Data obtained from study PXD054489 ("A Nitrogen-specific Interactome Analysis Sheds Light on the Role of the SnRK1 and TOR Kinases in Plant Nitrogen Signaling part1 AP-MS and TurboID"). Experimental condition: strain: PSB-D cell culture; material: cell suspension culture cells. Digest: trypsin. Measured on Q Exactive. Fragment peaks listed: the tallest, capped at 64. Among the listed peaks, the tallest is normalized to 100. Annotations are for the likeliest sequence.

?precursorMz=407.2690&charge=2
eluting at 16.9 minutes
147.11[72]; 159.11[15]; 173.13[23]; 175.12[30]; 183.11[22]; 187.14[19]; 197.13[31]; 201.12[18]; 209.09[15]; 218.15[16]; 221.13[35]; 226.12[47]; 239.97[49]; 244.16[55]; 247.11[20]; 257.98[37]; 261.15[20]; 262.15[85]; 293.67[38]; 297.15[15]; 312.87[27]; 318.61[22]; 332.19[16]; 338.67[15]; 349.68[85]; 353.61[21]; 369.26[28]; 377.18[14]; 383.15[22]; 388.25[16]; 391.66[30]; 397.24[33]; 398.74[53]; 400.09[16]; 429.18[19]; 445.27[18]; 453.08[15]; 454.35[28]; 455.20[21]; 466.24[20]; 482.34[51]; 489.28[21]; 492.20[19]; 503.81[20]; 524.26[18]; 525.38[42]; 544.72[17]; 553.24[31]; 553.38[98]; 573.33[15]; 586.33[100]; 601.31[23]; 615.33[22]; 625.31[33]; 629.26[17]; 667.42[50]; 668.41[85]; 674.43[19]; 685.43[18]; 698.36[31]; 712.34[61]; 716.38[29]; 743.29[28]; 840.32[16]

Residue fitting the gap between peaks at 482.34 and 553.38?
The gap comes to 71.04. The residue that fits is alanine (A), residue mass 71.04.

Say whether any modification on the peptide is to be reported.
Nope.

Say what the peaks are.
147.11	y1
261.15	y2
332.19	y3
369.26	b3
445.27	y4
454.35	a4
482.34	b4
525.38	a5
553.38	b5
667.42	b6

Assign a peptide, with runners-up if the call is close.
RLVIANK
How sure: 85%

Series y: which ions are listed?
y1, y2, y3 and y4.